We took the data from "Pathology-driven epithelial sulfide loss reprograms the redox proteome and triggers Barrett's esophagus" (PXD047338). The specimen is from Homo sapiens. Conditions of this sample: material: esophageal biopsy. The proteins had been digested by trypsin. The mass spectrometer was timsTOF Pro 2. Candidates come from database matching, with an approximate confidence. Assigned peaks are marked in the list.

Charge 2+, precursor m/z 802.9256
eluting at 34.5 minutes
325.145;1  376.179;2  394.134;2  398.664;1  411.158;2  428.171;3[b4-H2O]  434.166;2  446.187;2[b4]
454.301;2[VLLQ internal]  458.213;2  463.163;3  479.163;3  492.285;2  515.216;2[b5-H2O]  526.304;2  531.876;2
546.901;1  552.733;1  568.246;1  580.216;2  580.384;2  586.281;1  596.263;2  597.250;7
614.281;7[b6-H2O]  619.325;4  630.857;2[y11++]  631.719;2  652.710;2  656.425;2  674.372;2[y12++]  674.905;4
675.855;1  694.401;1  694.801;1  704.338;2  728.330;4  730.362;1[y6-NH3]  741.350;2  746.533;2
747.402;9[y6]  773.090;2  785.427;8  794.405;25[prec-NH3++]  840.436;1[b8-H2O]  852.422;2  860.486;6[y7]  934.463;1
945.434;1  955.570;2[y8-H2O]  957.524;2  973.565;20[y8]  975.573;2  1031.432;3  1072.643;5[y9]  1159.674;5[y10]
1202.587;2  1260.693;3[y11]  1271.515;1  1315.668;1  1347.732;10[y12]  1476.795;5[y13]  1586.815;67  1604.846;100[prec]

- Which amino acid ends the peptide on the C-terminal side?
  K = lysine.

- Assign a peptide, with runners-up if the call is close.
  QESTSVLLQQSEKK (near certain)

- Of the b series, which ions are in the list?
  b4.

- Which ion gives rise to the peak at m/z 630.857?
  At m/z 630.857 the ion is y11++, which denotes the last 11 residues (TSVLLQQSEKK), charge 2+.